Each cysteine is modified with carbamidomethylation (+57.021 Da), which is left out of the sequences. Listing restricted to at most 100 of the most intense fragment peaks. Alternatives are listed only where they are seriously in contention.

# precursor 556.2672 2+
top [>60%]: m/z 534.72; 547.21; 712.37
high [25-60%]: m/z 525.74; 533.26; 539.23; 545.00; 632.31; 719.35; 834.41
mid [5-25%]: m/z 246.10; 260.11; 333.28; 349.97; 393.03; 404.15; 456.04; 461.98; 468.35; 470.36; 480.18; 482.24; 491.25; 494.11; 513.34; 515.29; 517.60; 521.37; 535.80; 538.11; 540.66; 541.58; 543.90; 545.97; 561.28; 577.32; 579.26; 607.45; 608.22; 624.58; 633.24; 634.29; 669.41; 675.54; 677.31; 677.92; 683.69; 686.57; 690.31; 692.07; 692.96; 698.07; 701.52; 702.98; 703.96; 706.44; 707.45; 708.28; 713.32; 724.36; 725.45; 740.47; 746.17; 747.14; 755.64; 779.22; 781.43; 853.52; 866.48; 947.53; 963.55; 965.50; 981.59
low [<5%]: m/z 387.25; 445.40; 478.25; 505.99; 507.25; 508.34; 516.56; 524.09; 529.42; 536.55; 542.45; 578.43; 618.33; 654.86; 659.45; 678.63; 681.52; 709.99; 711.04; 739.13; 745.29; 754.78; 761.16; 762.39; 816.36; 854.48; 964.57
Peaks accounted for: 246.10 is y2 +VK, 333.28 is y3 +S, 404.15 is y4 +A, 533.26 is y5 +E, 632.31 is y6 +V, 719.35 is y7 +S, 834.41 is y8 +D, 981.59 is y9 +F, 491.25 is y9 2+, 393.03 is b3 +[Carbamyl]-SFD, 480.18 is b4 +S, 579.26 is b5 +V, 708.28 is b6 +E, 779.22 is b7 +A, 965.50 is b9 +SV, 515.29 is y5-H2O, 816.36 is y8-H2O, 260.11 is b2-H2O, 561.28 is b5-H2O, 690.31 is b6-H2O, 547.21 is p-H2O 2+, 633.24 is y6 M+1
Suggested sequence: [Carbamyl]-SFDSVEASVK [85%]
Mods: carbamylation on the N-terminus | Chemical formula: C47H74N12O19 | Explained intensity: 35% | Protein match: Putative carbonic anhydrase YtiB (ytiB, O34872) | Position in protein: 139-148 | Precursor neutral mass: 1110.520 Da

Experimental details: Species sampled: Bacillus subtilis subsp. subtilis str. 168. Recorded for this sample: strain: 168 trp+; material: cells; extract: Lys-C digest; method: LTQ Orbitrap Elite, CID. Fragmentation: CID. Fragments were measured at unit resolution, so match them within 0.5 m/z.